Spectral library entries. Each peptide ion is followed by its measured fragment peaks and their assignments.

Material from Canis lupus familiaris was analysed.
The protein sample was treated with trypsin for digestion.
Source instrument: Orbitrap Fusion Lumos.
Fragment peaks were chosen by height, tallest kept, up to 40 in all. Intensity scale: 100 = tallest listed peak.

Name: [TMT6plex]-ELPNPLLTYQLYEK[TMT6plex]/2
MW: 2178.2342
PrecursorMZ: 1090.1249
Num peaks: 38
100.111 5
104.918 5
105.647 4
122.944 6
134.613 7
139.647 8
172.383 6
172.558 7
208.142 8
208.216 7
212.103 12 internal PN
230.170 50 tag ion
235.210 7
259.760 8
311.678 9
331.218 24 a1
359.213 100 b1
376.275 27 y1
380.396 9
428.238 9
444.302 25 a2
472.297 74 b2
505.319 16 y2
655.401 14 a4
668.382 31 y3
683.394 32 b4
689.219 8
706.332 9
753.657 9
781.463 13 y4
781.847 9
866.539 10
893.527 17 b6
1038.279 9
1173.638 11 y7
1497.863 32
1655.871 12
1856.065 9
Certainty: 99%

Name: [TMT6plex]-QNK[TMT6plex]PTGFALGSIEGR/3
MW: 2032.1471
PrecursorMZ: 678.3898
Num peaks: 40
120.081 18 imm(F)
140.259 9
148.744 8
152.235 11
162.341 10
173.149 11
175.119 20 y1
220.127 10
230.170 100 tag ion
232.140 37 y2
246.126 11
269.315 11
281.662 11
376.276 28
401.271 25
415.268 18 b3^2
580.537 12
602.367 43
616.366 28 b7^2
618.320 18 y6
637.886 20
651.882 68 b8^2
708.425 21 b9^2
731.404 20 y7
739.675 14
771.443 24 b11-18^2
780.450 32 b11^2
802.441 20 y8
818.461 22
838.473 19 y14^2
903.005 15
938.514 32
947.508 28
1006.538 14 y10
1198.591 32
1200.592 14
1204.633 59 y12
1724.900 16
1860.015 21
1878.041 91
Certainty: 99%

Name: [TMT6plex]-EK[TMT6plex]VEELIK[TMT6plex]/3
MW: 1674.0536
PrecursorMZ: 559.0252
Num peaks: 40
133.086 70
172.097 82
173.149 11
175.119 21
177.112 26
216.123 66
230.170 73 tag ion
260.149 28
298.196 14
344.742 13
359.213 14 b1
376.276 71 y1
394.277 23
408.273 17 b3^2
489.360 31 y2
513.315 26
523.319 29
541.340 12
553.355 17 parent-17^3
602.445 27 y3
605.350 24
650.400 28 b7^2
658.931 24 y7^2
659.410 21
676.386 11
731.486 22 y4
751.965 17
758.973 36
860.533 12 y5
944.583 55 b4
1032.590 15
1073.625 80 b5
1158.716 17 a6
1186.710 85 b6
1358.812 14
1360.809 11
1364.830 28
1366.824 35
1445.900 32
1517.935 100
Certainty: 99%